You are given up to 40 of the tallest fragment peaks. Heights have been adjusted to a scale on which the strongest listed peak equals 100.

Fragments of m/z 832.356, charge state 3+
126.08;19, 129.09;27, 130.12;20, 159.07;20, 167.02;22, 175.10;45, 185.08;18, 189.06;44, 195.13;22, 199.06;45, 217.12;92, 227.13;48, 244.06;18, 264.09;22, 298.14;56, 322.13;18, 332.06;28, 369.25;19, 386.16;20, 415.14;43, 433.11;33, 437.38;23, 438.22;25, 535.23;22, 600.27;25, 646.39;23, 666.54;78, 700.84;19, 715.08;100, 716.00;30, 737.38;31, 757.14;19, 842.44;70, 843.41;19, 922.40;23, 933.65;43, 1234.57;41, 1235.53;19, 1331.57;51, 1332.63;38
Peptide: SEDTVPEAAS(ph)PPPSQGQHYFDR
Estimated confidence: 90%
Not ruled out: SEDT(ph)VPEAASPPPSQGQHYFDR 5%
These differ only in where the modification sits.
PTMs: phosphorylation on S10; Formula: C104H152N29O41P; Theoretical neutral mass: 2494.0438 Da; Matched intensity: 60%; Bond coverage: 11 of 21; Source protein: Beta-adducin (Add2, Q9QYB8); Location: 2-23; Precursor neutral mass: 2494.046 Da; Residues the ladder does not order: S1-E2, V5-S10, P13-Q15, G16-Q17, F20-D21
Ion assignments (first sequence):
  175.10 y1 +R
  437.38 y3 +FD
  600.27 y4 +Y
  737.38 y5 +H
  369.25 y5(2+)
  922.40 y7 +GQ
  1234.57 y10 +PSQ
  1331.57 y11 +P
  666.54 y11(2+)
  715.08 y12(2+) +P
  217.12 b2 +SE
  332.06 b3 +D
  433.11 b4 +T
  199.06 b2-H2O
  189.06 a2
  415.14 b4-H2O or b8(2+)
  933.65 y17-H3PO4(2+) or y16(2+)
  1235.53 y10 iso1
  1332.63 y11 iso1

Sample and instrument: The biological material was derived from Mus musculus. The spectra were recorded on Orbitrap Fusion Lumos. The fragment scans are low resolution (about ±0.5 m/z).